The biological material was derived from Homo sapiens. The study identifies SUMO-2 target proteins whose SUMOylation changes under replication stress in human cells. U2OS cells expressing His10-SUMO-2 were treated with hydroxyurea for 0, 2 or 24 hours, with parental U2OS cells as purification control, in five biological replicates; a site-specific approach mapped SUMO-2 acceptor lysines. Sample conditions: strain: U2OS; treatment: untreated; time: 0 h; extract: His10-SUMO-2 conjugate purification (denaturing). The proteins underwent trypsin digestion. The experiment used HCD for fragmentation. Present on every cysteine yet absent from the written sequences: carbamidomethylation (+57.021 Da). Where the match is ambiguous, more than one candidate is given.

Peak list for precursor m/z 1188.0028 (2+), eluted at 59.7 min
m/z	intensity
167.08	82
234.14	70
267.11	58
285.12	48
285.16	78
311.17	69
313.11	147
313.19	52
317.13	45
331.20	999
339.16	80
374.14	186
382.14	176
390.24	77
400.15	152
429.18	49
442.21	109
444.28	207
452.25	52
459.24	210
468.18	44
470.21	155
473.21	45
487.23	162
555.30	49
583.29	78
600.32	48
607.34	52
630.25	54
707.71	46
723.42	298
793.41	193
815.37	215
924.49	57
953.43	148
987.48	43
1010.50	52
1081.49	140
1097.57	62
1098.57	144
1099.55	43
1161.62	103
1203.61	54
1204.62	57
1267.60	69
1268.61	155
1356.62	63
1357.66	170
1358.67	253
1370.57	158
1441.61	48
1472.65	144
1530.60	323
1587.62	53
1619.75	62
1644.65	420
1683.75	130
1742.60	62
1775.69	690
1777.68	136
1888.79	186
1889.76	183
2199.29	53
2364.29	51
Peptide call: MANGLIMNCCEQCGEYLPSK (prob. 99%)
Modifications: only the fixed ones | Monoisotopic mass: 2373.9884 Da | Precursor mass error: +1.1 ppm | Cleavages seen: 14 of 19 | Source protein: Zinc finger MYM-type protein 2 (ZMYM2, Q9UBW7) | Protein's organism: Homo sapiens | Precursor neutral mass: 2373.991 Da | Stretches of unproven order: M1-N3, C10-E11, G14-E15, S19-K20
Peaks accounted for: [(234.14, "y2"), (285.16, "int(NGL)"), (313.19, "y3-H2O"), (317.13, "b3"), (331.20, "y3"), (374.14, "b4"), (444.28, "y4"), (459.24, "a5"), (470.21, "b5-NH3"), (487.23, "b5"), (583.29, "b6-NH3"), (600.32, "b6"), (607.34, "y5"), (793.41, "y7"), (953.43, "y8"), (1081.49, "y9"), (1370.57, "y11"), (1530.60, "y12"), (1644.65, "y13"), (1775.69, "y14"), (1888.79, "y15")]